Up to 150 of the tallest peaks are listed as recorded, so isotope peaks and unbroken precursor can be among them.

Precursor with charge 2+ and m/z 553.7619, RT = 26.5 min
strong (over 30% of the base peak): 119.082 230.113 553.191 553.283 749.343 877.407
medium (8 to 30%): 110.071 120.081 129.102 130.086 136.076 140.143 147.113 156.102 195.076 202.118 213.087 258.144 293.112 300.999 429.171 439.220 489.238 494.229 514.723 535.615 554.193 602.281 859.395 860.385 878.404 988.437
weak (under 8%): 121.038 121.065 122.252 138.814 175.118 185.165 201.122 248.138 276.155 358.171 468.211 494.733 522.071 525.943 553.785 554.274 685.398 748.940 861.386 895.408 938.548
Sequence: TQQFYYEK
Estimated confidence: secure
Modifications: none | Elemental formula: C52H71N11O16 | Mass error: +1.1 ppm | Intensity explained: 50% | Backbone bonds with an ion: 6 of 7 | Source protein: Alpha-1,4 glucan phosphorylase (LOC113206561, A0A6J1SCP9) | Location: 71-78
Annotation: Imm-F at 120.081 | y(1)-H2O at 129.102 | y(1)-NH3 at 130.086 | Imm-Y at 136.076 | y(1) at 147.113 | a(2) at 202.118 | b(2)-NH3 at 213.087 | b(2) at 230.113 | y(2)-H2O at 258.144 | y(2) at 276.155 | internal YE at 293.112 | b(3) at 358.171 | y(3) at 439.220 | y(7)-H2O++ at 494.229 | y(7)-H2O++ iso1 at 494.733 | y(4) at 602.281 | y(5) at 749.343 | y(6)-H2O at 859.395 | y(6)-NH3 at 860.385 | y(6)-NH3 iso1 at 861.386 | y(6) at 877.407 | y(6) iso1 at 878.404 | y(7)-NH3 at 988.437

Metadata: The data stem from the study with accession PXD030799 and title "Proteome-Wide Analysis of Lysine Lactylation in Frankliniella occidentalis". The sample is from Frankliniella sp. BIOUG14947-G11. The sample was digested using trypsin. MS2 spectra: HCD, acquired on Q Exactive HF.